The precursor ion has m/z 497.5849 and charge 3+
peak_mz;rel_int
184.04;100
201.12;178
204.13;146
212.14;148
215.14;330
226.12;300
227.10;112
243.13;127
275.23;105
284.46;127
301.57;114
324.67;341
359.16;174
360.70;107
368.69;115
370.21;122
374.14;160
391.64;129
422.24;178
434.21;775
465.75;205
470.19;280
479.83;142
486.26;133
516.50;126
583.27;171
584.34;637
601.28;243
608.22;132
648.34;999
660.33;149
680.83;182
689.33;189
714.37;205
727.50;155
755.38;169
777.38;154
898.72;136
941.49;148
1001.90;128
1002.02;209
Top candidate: IEDKDIEPEM[+15.9949]KK [0.99]
Matched intensity: 48% | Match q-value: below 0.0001 | Measured neutral mass: 1489.733 Da
Interpreted peaks: 422.24: y3 | 648.34: y5 | 324.67: y5²⁺ | 777.38: y6 | 689.33: y11²⁺ | 243.13: b2 | 486.26: b4 | 601.28: b5 | 714.37: b6 | 584.34: y5-CH4SO | 941.49: y8-CH4SO | 583.27: b5-H2O | 215.14: a2 | 359.16: DKD internal | 374.14: PEM[+15.9949] internal

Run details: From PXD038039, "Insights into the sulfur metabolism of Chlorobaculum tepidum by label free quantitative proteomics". The sample comes from Chlorobaculum tepidum TLS. Conditions of this sample: material: whole cell lysate; time: 40 hours post incubation. Enzymatic digestion was performed using trypsin. Fragment ions were generated by HCD.